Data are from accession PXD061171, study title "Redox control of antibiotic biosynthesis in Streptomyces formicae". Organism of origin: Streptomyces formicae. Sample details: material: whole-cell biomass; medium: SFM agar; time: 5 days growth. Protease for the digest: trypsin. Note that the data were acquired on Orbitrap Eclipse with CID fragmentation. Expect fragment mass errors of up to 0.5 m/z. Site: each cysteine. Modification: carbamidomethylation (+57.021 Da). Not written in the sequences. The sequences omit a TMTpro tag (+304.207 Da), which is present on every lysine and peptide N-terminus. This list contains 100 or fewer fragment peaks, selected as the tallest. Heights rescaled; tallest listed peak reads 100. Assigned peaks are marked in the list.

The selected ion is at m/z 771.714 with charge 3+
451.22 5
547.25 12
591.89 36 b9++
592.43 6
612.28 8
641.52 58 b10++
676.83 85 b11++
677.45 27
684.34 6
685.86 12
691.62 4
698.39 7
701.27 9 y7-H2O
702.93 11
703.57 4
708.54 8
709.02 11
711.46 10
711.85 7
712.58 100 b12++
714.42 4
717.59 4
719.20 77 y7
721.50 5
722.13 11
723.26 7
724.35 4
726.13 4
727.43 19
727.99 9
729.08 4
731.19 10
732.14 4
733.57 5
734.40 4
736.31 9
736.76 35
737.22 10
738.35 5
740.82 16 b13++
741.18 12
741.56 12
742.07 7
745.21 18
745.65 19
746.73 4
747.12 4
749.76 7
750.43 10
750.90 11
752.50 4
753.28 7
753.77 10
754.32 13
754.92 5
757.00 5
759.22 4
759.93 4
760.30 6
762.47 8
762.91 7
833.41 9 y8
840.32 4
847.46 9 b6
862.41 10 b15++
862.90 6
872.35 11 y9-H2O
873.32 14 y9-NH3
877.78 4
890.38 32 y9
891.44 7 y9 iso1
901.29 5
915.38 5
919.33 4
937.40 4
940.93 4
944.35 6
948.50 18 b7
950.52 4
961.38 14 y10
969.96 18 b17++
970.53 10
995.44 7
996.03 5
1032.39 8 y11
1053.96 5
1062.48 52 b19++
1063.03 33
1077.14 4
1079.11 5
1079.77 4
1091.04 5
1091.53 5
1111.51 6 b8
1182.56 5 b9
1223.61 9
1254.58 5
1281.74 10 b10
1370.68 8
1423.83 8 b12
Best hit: SIADGVTYAVAAGNENTNAGN
Probability: 90%
Other possibilities: nothing close
Modifications: only the fixed ones | Molecular formula: C90[13C]7H154N26[15N]2O37 | Theoretical neutral mass: 2312.1205 Da | Protein's organism: Streptomyces formicae | Precursor neutral mass: 2312.120 Da